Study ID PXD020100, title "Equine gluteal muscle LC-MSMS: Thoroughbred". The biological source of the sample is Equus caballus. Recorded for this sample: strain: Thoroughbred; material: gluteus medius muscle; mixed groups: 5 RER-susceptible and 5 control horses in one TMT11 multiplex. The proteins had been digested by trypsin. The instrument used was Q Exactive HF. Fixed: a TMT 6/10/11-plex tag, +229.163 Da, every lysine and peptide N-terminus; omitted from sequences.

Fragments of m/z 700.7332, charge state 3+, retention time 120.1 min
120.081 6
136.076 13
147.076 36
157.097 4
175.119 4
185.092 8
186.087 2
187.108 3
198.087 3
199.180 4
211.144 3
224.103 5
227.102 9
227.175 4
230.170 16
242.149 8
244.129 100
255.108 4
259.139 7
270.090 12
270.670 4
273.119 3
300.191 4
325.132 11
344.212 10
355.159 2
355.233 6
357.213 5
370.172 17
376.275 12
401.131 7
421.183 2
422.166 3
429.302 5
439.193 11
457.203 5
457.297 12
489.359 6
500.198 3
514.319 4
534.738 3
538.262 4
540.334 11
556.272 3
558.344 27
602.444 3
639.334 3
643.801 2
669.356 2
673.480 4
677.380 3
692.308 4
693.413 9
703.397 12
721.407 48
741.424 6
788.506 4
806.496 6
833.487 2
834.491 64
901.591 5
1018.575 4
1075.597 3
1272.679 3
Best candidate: NITYLPSGQSVLLQLPQ
P(correct): 0.99
Calculated monoisotopic mass: 2099.1829 Da; Precursor mass error: -2.5 ppm; Matched intensity: 76%; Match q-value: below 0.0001; From protein: Prohibitin (PHB1, A0A3Q2H5B0)
Marked peaks:
- immonium Y, 136.076
- y1+, 147.076
- int(PS-CO), 157.097
- int(PS), 185.092
- int(GQ), 186.087
- int(SV), 187.108
- int(LL-CO), 199.180
- int(LP), 211.144
- y2-NH3+, 227.102
- int(LL), 227.175
- cleaved tag, 230.170
- int(LQ), 242.149
- y2+, 244.129
- int(SGQ-H2O), 255.108
- int(SGQ), 273.119
- int(SVL), 300.191
- b1+, 344.212
- int(LLQ), 355.233
- y3+, 357.213
- int(PSGQ), 370.172
- a2+, 429.302
- int(PSGQS), 457.203
- b2+, 457.297
- b3-H2O+, 540.334
- int(PSGQSV), 556.272
- b3+, 558.344
- a4+, 693.413
- b4-H2O+, 703.397
- b4+, 721.407
- a5+, 806.496
- b5+, 834.491
- b7+, 1018.575
- b8+, 1075.597
- b10-H2O+, 1272.679